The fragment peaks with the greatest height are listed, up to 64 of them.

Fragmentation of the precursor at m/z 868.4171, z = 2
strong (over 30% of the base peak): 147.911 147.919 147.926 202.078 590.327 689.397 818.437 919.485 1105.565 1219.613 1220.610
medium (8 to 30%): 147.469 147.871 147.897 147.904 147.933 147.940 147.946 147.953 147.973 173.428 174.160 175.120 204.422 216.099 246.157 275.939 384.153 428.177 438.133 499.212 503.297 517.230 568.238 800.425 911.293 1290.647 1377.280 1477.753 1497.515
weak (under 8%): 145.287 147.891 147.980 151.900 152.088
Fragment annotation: y1 175.12, internal-TN 216.10, y2 246.16, b4-H2O 428.18, b5-H2O 499.21, y5 503.30, b5 517.23, y6 590.33, y7 689.40, y8-H2O 800.43, y8 818.44, y9 919.49, y10 1105.57, y11 1219.61, y11 iso1 1220.61, y12 1290.65
Peptide call: ETTNANWTEVSSAVAR, very high
Mods: none | Theoretical neutral mass: 1734.8173 Da | Precursor error: +1.4 ppm | Share of listed intensity explained: 51% | Cleavages seen: 10 of 15 | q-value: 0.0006 | Precursor neutral mass: 1734.820 Da

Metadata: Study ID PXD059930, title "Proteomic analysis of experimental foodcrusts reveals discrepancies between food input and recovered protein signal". Foodcrust extracted in 6 M GuHCl, reduced/alkylated (TCEP/CAA), SP3 bead clean-up, trypsin digestion, C18 ZipTip desalting; nanoLC C18 on Orbitrap Fusion, positive mode DDA top12, HCD. The sample was digested using trypsin. Spectra were recorded on Orbitrap Fusion using HCD fragmentation.